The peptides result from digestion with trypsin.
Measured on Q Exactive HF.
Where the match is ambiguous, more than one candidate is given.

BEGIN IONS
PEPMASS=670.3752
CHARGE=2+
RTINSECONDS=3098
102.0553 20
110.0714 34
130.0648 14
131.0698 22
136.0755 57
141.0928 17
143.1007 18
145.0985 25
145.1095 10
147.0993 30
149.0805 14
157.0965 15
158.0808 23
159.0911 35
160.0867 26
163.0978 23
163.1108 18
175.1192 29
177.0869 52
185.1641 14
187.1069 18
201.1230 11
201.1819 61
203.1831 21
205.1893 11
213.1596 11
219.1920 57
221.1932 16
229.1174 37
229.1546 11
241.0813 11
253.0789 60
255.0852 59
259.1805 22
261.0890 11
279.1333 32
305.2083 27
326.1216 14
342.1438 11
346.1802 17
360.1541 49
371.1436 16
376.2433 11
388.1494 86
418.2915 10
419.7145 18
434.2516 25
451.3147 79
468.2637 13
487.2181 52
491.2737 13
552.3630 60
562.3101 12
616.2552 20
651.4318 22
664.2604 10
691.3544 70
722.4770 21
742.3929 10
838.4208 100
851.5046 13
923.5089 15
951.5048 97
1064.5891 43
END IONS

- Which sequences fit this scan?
  [+304.2054]-EQEFLLVSA (secure, 99%)

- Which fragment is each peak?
  y_2 = 177.0869, b_1 = 434.2516, b_2 = 562.3101, b_3 = 691.3544, b_4 = 838.4208, b_5 = 951.5048, b_6 = 1064.5891, a_5 = 923.5089, imm. E = 102.0553

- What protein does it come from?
  VPS10 domain-containing protein (C7M84_015499, A0A423SQK3), residues 646 to 654.

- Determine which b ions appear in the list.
  b1, b2, b3, b4, b5 and b6.

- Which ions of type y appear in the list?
  y2.

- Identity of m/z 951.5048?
  At m/z 951.5048 the ion is b_5, which denotes the first 5 residues (EQEFL), charge 1+.